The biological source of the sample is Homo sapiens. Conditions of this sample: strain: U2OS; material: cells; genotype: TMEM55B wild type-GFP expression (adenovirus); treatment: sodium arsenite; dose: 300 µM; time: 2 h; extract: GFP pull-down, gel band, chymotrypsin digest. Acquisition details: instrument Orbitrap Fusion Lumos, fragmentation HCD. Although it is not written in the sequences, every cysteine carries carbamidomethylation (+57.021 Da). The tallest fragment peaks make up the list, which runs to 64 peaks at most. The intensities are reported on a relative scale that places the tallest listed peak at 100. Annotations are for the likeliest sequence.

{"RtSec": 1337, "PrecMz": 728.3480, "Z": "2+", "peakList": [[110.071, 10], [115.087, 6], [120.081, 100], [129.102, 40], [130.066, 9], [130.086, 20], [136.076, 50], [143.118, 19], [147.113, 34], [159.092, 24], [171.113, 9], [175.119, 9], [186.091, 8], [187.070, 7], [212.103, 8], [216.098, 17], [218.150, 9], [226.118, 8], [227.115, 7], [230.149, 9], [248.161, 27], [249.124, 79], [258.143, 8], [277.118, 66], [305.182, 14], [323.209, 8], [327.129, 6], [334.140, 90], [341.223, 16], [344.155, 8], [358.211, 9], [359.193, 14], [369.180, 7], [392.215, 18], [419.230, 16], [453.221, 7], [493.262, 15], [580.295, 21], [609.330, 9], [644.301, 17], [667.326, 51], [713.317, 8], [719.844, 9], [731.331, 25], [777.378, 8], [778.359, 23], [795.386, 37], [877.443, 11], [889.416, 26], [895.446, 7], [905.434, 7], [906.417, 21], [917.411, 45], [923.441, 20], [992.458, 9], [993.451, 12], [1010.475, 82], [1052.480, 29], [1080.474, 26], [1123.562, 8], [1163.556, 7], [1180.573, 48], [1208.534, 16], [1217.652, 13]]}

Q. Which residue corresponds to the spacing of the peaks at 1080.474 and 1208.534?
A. It works out to 128.060, which fits glutamine (Q) (residue mass 128.059).

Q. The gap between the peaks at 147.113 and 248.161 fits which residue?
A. The residue matching the gap of 101.048 is threonine (T), residue mass 101.048.

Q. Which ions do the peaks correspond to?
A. y1 +K 147.113, y2 +T 248.161, b6 644.301, b7 +S 731.331, b8 +W 917.411, b9 +Y 1080.474, b10 +Q 1208.534, y1-18 129.102, y1-17 130.086, y2-18 230.149, y3-18 358.211, y3-17 359.193, b2-17 227.115, b7-18 713.317, a8 889.416, a9 1052.480, Y immonium 136.076, W immonium 159.092

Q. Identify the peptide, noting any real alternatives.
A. SRAEAESWYQTK (99%)

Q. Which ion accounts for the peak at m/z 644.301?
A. That's b6 at m/z 644.301, in other words the first 6 residues (SRAEAE), charge 1+.

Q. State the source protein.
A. Keratin, type II cytoskeletal 75 (KRT75, O95678), residues 334 to 345; number of other genes with the same peptide: 3.

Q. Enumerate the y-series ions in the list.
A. y1 and y2.

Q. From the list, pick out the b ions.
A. b6, b7, b8, b9 and b10.